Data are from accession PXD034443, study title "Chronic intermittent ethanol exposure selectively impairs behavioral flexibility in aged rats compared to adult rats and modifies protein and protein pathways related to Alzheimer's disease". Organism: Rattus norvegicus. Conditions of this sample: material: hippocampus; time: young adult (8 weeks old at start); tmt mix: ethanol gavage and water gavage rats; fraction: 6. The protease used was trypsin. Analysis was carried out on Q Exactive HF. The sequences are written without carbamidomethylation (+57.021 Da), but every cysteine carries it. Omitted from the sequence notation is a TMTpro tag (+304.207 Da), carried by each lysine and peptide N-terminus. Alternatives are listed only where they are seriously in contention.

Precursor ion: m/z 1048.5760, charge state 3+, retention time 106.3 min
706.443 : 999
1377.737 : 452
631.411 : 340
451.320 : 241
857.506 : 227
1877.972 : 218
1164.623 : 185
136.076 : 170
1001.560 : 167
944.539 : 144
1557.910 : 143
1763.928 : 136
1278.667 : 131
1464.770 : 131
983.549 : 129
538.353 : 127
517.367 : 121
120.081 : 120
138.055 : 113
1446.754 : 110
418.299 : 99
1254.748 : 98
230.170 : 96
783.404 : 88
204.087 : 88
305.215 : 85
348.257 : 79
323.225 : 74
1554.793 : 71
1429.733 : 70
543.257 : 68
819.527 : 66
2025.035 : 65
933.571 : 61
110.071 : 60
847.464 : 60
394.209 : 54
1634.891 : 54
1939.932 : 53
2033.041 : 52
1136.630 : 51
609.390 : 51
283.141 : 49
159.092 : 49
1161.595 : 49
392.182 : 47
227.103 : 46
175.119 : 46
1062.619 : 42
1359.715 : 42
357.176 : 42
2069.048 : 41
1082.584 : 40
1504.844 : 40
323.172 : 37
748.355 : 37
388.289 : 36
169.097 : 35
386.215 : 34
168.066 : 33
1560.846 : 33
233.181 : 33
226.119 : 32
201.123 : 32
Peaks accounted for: 451.320 y1 +K; 538.353 y2 +S; 609.390 y3 +A; 706.443 y4 +P; 819.527 y5 +L; 933.571 y6 +N; 1062.619 y7 +E; 418.299 b1 +L; 517.367 b2 +V; 631.411 b3 +N; 857.506 b5 +PE; 944.539 b6 +S; 1001.560 b7 +G; 1164.623 b8 +Y; 1278.667 b9 +N; 1377.737 b10 +V; 1464.770 b11 +S; 983.549 b7-H2O; 1359.715 b10-H2O; 1446.754 b11-H2O; 1136.630 a8; 169.097 PA internal; 201.123 SL internal; 227.103 PE internal; 357.176 LEN internal; 392.182 LYD internal; 136.076 imm. Y; 305.215 intact tag
Peptide call: LVNPESGYNVSLLYDLENLPASK (99%)
Mods: only the fixed ones; Elemental formula: C130[13C]14H229N29[15N]4O44; Monoisotopic mass: 3142.7047 Da; Mass error: +0.5 ppm; Explained intensity: 64%; Precursor neutral mass: 3142.706 Da; Order not fixed by the main ion series: P4-E5, L12-L16